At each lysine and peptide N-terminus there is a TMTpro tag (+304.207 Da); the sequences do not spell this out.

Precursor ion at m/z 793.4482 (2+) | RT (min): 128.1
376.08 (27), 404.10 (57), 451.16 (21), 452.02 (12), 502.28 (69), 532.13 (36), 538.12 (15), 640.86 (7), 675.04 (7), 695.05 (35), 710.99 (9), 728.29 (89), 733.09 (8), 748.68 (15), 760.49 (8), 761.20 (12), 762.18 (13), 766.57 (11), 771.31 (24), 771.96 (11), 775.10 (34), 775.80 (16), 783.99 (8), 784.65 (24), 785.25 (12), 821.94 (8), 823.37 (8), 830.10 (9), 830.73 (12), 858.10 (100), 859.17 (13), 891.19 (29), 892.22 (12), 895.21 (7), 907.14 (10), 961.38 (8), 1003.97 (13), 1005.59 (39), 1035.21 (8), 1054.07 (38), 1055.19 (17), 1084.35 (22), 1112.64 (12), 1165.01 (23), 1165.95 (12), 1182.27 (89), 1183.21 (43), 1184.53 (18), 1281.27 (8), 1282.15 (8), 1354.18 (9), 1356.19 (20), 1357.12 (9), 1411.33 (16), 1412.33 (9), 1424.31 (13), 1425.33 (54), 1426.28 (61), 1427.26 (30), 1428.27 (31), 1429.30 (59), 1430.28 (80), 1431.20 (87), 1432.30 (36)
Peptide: VQYYPETLIR
How sure: 98%
PTMs: only the fixed ones | Chemical formula: C68[13C]7H117N15[15N]2O20 | Precursor mass error: -1.1 ppm | Order not shown by the fragments: P5-E6, T7-I9
Peak assignments:
y4 502.28
y6 728.29
y7 891.19
y8 1054.07
y9 1182.27
b1 404.10
b2 532.13
b3 695.05
b4 858.10
b6 1084.35
b9 1411.33
b8-NH3 1281.27
a1 376.08
a4 830.10
b4 13C 859.17
y7 13C 892.22
y8 13C 1055.19
y9 13C 1183.21
b9 13C 1412.33

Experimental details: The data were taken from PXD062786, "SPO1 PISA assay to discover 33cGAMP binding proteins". Species sampled: Bacillus phage SPO1. Recorded for this sample: material: phage-infected cell lysate; extract: soluble protein after heat treatment (PISA); multiplexed conditions: buffer control, 3′3′-cGAMP 200 µM, 3′3′-cGG 200 µM; heat gradient 48–58 °C. Cleavage enzyme: trypsin. Tandem mass spectra were obtained on Orbitrap Eclipse by means of CID fragmentation. Expect fragment mass errors of up to 0.5 m/z.